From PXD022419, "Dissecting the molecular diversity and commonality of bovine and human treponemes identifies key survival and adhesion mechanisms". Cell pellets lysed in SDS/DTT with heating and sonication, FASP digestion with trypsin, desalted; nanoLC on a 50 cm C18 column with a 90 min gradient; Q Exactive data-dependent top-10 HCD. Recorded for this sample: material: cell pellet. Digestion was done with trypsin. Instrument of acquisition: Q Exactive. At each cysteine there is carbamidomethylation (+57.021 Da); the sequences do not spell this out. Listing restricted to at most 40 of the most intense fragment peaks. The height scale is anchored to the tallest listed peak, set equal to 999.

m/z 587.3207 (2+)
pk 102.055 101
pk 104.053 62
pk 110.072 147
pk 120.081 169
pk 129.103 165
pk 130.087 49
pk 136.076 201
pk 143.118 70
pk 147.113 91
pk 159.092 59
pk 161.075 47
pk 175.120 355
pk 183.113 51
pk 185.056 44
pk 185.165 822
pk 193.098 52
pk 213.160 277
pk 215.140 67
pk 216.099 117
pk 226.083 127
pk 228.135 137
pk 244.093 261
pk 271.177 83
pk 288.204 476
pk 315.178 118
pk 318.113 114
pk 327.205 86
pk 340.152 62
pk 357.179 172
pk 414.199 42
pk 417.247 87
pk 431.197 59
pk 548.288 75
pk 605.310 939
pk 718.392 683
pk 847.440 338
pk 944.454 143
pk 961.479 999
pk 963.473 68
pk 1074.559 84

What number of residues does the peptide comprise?
Residues: 10.

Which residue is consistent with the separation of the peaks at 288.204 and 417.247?
Taking the difference yields 129.043, in agreement with glutamate (E), residue mass 129.043.

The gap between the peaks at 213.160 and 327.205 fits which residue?
Observed 114.045, residue mass 114.043, matched to asparagine (N).

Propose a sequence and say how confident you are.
{"VLNELGMEIR": "99%"}

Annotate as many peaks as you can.
imm E (102.055); imm M (104.053); y1 (175.120); a2 (185.165); b2 (213.160); internal NE-CO (216.099); internal NE-H2O (226.083); internal LN (228.135); internal NE (244.093); y2-NH3 (271.177); y2 (288.204); internal GME (318.113); b3 (327.205); internal LNE (357.179); internal NELG (414.199); y3 (417.247); internal ELGM (431.197); y4 (548.288); y5 (605.310); y6 (718.392); y7 (847.440); y8-NH3 (944.454); y8 (961.479); y9 (1074.559)